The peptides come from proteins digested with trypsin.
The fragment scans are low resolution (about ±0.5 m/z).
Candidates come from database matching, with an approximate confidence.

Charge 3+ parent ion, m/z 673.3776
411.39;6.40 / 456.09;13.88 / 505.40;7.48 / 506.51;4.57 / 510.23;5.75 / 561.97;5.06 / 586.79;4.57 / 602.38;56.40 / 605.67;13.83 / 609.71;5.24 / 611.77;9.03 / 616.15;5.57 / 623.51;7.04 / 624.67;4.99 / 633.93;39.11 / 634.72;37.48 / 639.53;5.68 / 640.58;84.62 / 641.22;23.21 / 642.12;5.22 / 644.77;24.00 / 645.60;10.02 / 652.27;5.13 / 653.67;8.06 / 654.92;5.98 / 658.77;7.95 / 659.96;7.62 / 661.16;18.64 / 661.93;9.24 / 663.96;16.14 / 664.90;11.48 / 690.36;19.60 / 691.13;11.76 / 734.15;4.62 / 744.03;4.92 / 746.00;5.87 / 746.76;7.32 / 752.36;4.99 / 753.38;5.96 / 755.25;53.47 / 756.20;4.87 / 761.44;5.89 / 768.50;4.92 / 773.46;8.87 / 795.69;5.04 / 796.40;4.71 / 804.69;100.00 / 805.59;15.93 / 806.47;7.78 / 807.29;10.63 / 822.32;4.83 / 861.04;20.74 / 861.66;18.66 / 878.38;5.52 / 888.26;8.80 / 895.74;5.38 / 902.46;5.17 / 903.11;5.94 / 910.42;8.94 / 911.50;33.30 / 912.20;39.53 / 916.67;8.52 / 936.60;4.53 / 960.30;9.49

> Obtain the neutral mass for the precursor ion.
By the relation M = (m/z − 1.00728) × 3, M is 2017.111 Da.

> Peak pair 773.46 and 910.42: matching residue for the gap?
The gap is 136.96, which matches histidine (H), residue mass 137.06.

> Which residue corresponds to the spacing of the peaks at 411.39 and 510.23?
The spacing comes out at 98.84. That corresponds to valine (V), residue mass 99.07.

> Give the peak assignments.
411.39 -> b4+, 510.23 -> b5+, 561.97 -> y10++, 605.67 -> y11++, 623.51 -> b12++, 633.93 -> y12++, 640.58 -> y18+++, 690.36 -> y13++, 752.36 -> b7+, 755.25 -> y14++ or y7-H2O+, 773.46 -> y7+, 804.69 -> y15++, 861.04 -> y16++, 888.26 -> b17++, 910.42 -> y8+, 911.50 -> y17++, 936.60 -> b18++, 960.30 -> y18++

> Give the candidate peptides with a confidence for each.
VPTIVELGSIVHQGMVNPK
Certainty: 99%

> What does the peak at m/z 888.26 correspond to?
m/z 888.26 is identified as b17++, representing the first 17 residues (VPTIVELGSIVHQGMVN), charge 2+.

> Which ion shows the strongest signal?
That peak, m/z 804.69, is y15++: the last 15 residues (VELGSIVHQGMVNPK), charge 2+.